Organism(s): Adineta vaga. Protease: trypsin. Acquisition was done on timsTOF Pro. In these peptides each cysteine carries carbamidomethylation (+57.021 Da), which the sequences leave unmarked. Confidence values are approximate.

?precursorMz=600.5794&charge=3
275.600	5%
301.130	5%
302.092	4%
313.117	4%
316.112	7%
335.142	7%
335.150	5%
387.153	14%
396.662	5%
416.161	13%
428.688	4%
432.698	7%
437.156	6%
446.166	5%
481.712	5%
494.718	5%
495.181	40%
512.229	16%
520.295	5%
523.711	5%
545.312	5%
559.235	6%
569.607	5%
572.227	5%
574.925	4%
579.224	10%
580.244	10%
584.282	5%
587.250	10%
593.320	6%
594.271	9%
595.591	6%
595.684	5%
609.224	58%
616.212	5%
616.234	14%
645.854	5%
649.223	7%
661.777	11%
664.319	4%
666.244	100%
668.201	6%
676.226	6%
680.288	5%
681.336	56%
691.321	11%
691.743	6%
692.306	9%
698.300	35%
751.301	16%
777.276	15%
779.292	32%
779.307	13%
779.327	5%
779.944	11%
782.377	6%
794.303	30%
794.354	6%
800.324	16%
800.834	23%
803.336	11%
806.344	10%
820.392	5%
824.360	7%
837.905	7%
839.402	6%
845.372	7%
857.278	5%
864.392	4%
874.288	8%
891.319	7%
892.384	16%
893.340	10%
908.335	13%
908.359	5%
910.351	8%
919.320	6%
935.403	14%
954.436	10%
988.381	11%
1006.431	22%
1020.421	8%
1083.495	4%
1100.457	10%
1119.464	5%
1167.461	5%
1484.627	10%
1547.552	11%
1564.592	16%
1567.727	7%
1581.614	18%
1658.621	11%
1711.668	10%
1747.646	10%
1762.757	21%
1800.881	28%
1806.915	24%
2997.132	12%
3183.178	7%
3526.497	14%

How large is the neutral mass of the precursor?
1798.716 Da, found by subtracting 1.00728 from the m/z and multiplying the difference by 3.

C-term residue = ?
Arginine, R.

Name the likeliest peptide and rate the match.
AEDYHYINQGNCCR
Match confidence: 0.99

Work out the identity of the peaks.
316.112: b3
335.150: y2
446.166: y7-NH3²⁺
494.718: b8-H2O²⁺
495.181: y3
559.235: b9-NH3²⁺
579.224: int(DYHY)
587.250: b10-H2O²⁺
609.224: y4
616.234: b5
649.223: y5-NH3
666.244: y5
751.301: a6
777.276: y6-NH3
779.292: b6
794.303: y6
800.324: y12²⁺
864.392: a7
891.319: y7-NH3
892.384: b7
908.335: y7
1006.431: b8
1167.461: y9-NH3
1484.627: y11
1581.614: y12-H2O
1711.668: y13-NH3

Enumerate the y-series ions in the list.
y2, y3, y4, y5, y6, y7, y11 and y12.

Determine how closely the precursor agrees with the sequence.
We calculate m/z 600.5790, so the error is +0.7 ppm.

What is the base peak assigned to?
m/z: 666.244 | Ion: y5 | Description: the last 5 residues (GNCCR), charge 1+